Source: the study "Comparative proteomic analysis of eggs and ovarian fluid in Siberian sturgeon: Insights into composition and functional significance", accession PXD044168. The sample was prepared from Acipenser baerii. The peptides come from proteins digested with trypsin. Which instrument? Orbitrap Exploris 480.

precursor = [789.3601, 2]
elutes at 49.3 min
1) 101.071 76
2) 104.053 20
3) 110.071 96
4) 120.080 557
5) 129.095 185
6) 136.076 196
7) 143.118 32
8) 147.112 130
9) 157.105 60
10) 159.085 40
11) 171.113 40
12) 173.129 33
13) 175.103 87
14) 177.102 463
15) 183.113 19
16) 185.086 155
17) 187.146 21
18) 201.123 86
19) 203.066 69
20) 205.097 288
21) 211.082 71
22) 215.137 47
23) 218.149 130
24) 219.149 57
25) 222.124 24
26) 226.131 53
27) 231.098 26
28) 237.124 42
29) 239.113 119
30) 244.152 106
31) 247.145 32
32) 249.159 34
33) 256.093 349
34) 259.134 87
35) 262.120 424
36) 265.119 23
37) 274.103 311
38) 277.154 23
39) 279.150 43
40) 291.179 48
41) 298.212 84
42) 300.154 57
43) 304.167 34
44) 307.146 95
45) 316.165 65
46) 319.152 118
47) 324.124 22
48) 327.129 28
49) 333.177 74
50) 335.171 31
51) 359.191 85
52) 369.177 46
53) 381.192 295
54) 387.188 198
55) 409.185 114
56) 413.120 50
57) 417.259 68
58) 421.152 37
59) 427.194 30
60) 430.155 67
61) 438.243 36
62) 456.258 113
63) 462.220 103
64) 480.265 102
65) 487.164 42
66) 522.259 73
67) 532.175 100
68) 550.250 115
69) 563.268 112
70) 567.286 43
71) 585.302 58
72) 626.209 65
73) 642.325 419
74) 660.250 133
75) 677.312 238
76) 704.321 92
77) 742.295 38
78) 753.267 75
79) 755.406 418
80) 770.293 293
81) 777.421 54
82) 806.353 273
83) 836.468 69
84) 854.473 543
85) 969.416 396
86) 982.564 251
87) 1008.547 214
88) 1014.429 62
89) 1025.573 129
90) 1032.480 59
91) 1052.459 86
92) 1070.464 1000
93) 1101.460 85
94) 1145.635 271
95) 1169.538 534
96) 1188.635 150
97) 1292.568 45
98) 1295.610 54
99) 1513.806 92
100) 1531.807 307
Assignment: GFGFVTYENTEDAK
P(correct): 0.99
Competing matches: none close
Modifications: none | Elemental formula: C71H100N16O25 | Mass error: +0.7 ppm | Bond coverage: 12 of 13 | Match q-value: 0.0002 | Measured neutral mass: 1576.706 Da | Order taken from the database: G1-F2
Matched peaks: 147.112 is y1, 218.149 is y2, 333.177 is y3, 462.220 is y4, 563.268 is y5, 677.312 is y6, 806.353 is y7, 969.416 is y8, 1070.464 is y9, 1169.538 is y10, 205.097 is b2, 262.120 is b3, 409.185 is b4, 201.123 is y2-NH3, 1052.459 is y9-H2O, 177.102 is a2, 381.192 is a4, 304.167 is int. GFV, 120.080 is Imm-F, 136.076 is Imm-Y